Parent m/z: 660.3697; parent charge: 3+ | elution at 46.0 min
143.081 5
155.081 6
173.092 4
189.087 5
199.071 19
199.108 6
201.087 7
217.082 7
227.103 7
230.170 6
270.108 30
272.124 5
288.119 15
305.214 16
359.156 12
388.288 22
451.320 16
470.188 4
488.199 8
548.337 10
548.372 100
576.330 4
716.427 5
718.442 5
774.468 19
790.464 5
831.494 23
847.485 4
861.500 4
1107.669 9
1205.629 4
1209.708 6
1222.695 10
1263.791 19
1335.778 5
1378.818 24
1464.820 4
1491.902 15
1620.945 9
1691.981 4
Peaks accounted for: int(AA) (143.081), int(GP) (155.081), int(TA) (173.092), a2+ (189.087), b2-H2O+ (199.071), int(PE-CO) (199.108), int(AE) (201.087), b2+ (217.082), int(PE) (227.103), b3-H2O+ (270.108), int(AAE) (272.124), b3+ (288.119), whole tag (305.214), b4+ (359.156), y1+ (451.320), b5-H2O+ (470.188), b5+ (488.199), int(DK[TMTpro]) (548.337), y2+ (548.372), int(K[TMTpro]GPE) (716.427), int(LDK[TMTpro]G) (718.442), y4+ (774.468), int(ELDK[TMTpro]) (790.464), y5+ (831.494), b9+ (1205.629), y6+ (1263.791), y7+ (1378.818), y8+ (1491.902), y9+ (1620.945), y10+ (1691.981)
Sequence: DTAAELDK[TMTpro]GPEPK[TMTpro]
Posterior probability: 0.99
Formula: C74[13C]14H145N17[15N]4O29 | Monoisotopic mass: 1978.0868 Da | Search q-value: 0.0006 | Observed mass: 1978.087 Da

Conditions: Sample: Rattus norvegicus. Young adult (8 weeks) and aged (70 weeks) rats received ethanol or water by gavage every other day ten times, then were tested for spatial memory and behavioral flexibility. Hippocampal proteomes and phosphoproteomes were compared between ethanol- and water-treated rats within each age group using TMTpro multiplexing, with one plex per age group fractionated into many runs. Recorded for this sample: material: hippocampus; time: young adult (8 weeks old at start); tmt mix: ethanol gavage and water gavage rats; fraction: 12. Cleaved with trypsin. Acquisition instrument: Q Exactive HF.